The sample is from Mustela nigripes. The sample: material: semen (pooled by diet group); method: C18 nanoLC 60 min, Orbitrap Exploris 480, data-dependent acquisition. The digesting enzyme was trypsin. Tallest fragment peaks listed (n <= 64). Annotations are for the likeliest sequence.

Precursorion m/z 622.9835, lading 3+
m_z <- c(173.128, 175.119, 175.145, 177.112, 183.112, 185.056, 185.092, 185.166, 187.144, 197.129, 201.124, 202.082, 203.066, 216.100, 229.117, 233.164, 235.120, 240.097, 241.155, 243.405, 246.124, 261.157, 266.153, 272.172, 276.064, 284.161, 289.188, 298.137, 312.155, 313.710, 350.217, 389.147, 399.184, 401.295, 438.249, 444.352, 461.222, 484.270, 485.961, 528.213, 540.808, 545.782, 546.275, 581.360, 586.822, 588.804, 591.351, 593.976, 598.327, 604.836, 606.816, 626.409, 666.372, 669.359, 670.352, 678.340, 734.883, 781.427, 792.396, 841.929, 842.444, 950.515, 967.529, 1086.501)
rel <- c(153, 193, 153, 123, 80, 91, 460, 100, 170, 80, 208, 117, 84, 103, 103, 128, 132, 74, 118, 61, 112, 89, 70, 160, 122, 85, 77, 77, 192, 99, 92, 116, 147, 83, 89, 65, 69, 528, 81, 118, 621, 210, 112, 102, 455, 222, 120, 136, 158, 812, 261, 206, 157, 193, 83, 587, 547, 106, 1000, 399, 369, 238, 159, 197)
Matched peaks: y1 = 175.119; y2 = 272.172; y5 = 626.409; y5++ = 313.710; y8 = 967.529; y8++ = 484.270; y9++ = 540.808; y10++ = 598.327; y11++ = 678.340; y12++ = 734.883; y13++ = 792.396; y14++ = 841.929; y15+++ = 593.976; b2 = 185.092; b3 = 284.161; b4 = 399.184; y8-NH3 = 950.515; b3-H2O = 266.153; int PV = 197.129; int DL-CO = 201.124; int DL = 229.117; int C(+57.02)D = 276.064; int PVD = 312.155; int DLC(+57.02) = 389.147
Suggested sequence: SPVDLC(+57.02)DLPEDVVRPR
Match confidence: 99%
Modifications: carbamidomethylation on C6
Monoisotopic mass: 1865.9305 Da
Mass error: -1.0 ppm
Backbone bonds with an ion: 11 of 15
Protein match: SUN domain-containing protein 5 isoform X1 (SUN5, A0A8U0SSU4)
Location: 7-22
Stretches of unproven order: P9-D11, V12-R14